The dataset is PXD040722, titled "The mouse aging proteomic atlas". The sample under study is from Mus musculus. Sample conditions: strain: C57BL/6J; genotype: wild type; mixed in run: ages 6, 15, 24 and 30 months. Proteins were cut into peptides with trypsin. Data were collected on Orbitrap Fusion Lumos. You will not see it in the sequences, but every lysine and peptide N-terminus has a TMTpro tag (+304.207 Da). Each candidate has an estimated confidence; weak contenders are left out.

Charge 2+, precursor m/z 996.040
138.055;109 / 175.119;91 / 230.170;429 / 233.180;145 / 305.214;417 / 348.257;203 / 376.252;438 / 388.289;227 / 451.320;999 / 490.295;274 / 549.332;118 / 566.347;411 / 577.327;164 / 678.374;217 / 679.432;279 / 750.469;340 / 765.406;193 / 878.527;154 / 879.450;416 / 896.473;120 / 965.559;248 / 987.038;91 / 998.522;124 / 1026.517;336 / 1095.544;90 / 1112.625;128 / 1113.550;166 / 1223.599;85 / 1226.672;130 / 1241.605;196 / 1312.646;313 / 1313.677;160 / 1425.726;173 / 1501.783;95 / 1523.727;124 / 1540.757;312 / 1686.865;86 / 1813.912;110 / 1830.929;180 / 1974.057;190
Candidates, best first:
#1 ANSTSNFSQALDK	99%
Mods: only the fixed ones; Formula: C73[13C]14H141N19[15N]4O29; Calculated mass: 1990.0617 Da; Share of listed intensity explained: 80%; Bond coverage: 12 of 12; Protein match: Protein cordon-bleu (Cobl, Q5NBX1); Protein positions: 1082-1094
Interpreted peaks:
m/z 451.320: y1
m/z 566.347: y2
m/z 679.432: y3
m/z 750.469: y4
m/z 878.527: y5
m/z 965.559: y6
m/z 1112.625: y7
m/z 1226.672: y8
m/z 1501.783: y11
m/z 376.252: b1
m/z 490.295: b2
m/z 577.327: b3
m/z 678.374: b4
m/z 765.406: b5
m/z 879.450: b6
m/z 1026.517: b7
m/z 1113.550: b8
m/z 1241.605: b9
m/z 1312.646: b10
m/z 1425.726: b11
m/z 1540.757: b12
m/z 1095.544: b8-H2O
m/z 1223.599: b9-H2O
m/z 1523.727: b12-NH3
m/z 348.257: a1
m/z 549.332: a3
m/z 998.522: a7
m/z 987.038: precursor-H2O 2+
m/z 305.214: whole tag